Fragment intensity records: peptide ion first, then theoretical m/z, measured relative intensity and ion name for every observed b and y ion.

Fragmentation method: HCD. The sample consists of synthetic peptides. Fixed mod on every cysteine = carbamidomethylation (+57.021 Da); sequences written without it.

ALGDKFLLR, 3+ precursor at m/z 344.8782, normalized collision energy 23
MZ=175.119|INT=6.0 y1
MZ=185.128|INT=10.0 b2
MZ=288.203|INT=10.0 y2
MZ=338.729|INT=21.0 y5++
MZ=396.242|INT=7.0 y6++
MZ=401.287|INT=21.0 y3
MZ=424.753|INT=100.0 y7++
MZ=481.295|INT=33.0 y8++
MZ=548.355|INT=43.0 y4
MZ=632.340|INT=2.0 b6
MZ=676.450|INT=6.0 y5
MZ=791.477|INT=2.0 y6
MZ=848.499|INT=2.0 y7

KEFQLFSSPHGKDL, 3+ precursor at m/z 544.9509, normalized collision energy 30
MZ=132.102|INT=56.3 y1
MZ=247.129|INT=23.4 y2
MZ=258.145|INT=18.7 b2
MZ=267.140|INT=6.2 b4++
MZ=285.156|INT=18.7 y5++
MZ=323.682|INT=4.7 b5++
MZ=333.682|INT=92.1 y6++
MZ=375.224|INT=7.8 y3
MZ=377.198|INT=14.1 y7++
MZ=397.216|INT=12.5 b6++
MZ=420.714|INT=20.3 y8++
MZ=432.245|INT=53.1 y4
MZ=440.732|INT=9.4 b7++
MZ=494.248|INT=26.6 y9++
MZ=533.272|INT=78.1 b4
MZ=550.790|INT=25.0 y10++
MZ=569.304|INT=48.4 y5
MZ=601.304|INT=7.8 b10++
MZ=614.820|INT=10.9 y11++
MZ=629.814|INT=14.1 b11++
MZ=646.356|INT=100.0 b5
MZ=666.357|INT=87.5 y6
MZ=688.354|INT=34.4 y12++
MZ=693.862|INT=17.2 b12++
MZ=751.375|INT=42.2 b13++
MZ=752.875|INT=29.7 y13++
MZ=753.389|INT=37.5 y7
MZ=793.424|INT=17.2 b6
MZ=840.421|INT=85.9 y8
MZ=880.456|INT=14.1 b7
MZ=967.488|INT=18.7 b8
MZ=987.489|INT=50.0 y9
MZ=1100.573|INT=28.1 y10

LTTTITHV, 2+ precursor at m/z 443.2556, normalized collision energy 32
MZ=118.086|INT=21.0 y1
MZ=215.139|INT=39.0 b2
MZ=255.145|INT=100.0 y2
MZ=316.187|INT=5.0 b3
MZ=356.193|INT=71.0 y3
MZ=384.716|INT=2.0 b7++
MZ=417.234|INT=6.0 b4
MZ=469.277|INT=20.0 y4
MZ=570.325|INT=31.0 y5
MZ=671.372|INT=58.0 y6
MZ=768.425|INT=7.0 b7
MZ=772.420|INT=36.0 y7

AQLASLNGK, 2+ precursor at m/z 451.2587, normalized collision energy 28
MZ=200.103|INT=60.0 b2
MZ=204.134|INT=3.0 y2
MZ=313.187|INT=9.0 b3
MZ=318.177|INT=7.0 y3
MZ=351.711|INT=1.0 y7++
MZ=415.740|INT=2.0 y8++
MZ=431.261|INT=5.0 y4
MZ=518.293|INT=22.0 y5
MZ=589.330|INT=48.0 y6
MZ=702.414|INT=100.0 y7